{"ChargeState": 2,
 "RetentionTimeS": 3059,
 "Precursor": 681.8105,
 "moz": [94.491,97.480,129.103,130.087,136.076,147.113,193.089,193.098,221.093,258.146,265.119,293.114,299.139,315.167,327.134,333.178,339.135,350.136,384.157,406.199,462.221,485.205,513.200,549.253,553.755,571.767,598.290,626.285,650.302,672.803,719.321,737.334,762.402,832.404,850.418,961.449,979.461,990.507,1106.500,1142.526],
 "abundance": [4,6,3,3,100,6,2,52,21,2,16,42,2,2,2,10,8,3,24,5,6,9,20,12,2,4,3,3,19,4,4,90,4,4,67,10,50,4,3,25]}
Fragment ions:
  129.103 y1-H2O
  130.087 y1-NH3
  136.076 Y immonium
  147.113 y1
  193.098 a2
  221.093 b2
  258.146 y2-H2O
  265.119 int. YE-CO
  293.114 int. YE
  299.139 int. YY-CO
  315.167 y3-H2O
  327.134 int. YY
  333.178 y3
  384.157 b3
  406.199 int. YEI
  462.221 y4
  485.205 a4
  513.200 b4
  549.253 y5
  571.767 y10++
  598.290 a5
  626.285 b5
  650.302 y6
  672.803 parent-H2O++
  719.321 y7-H2O
  737.334 y7
  832.404 y8-H2O
  850.418 y8
  961.449 y9-H2O
  979.461 y9
  1142.526 y10
Peptide: GYYEISTSQ[+0.9840]GEK [99%]
Elemental formula: C59H87N13O24
Calculated monoisotopic mass: 1361.5987 Da
Error: +5.7 ppm
Cleavages seen: 9 of 11
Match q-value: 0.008
Order not fixed by the main ion series: G1-Y2, G10-E11

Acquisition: Proteins were digested with trypsin. Fragment spectra were generated by HCD and measured on Q Exactive.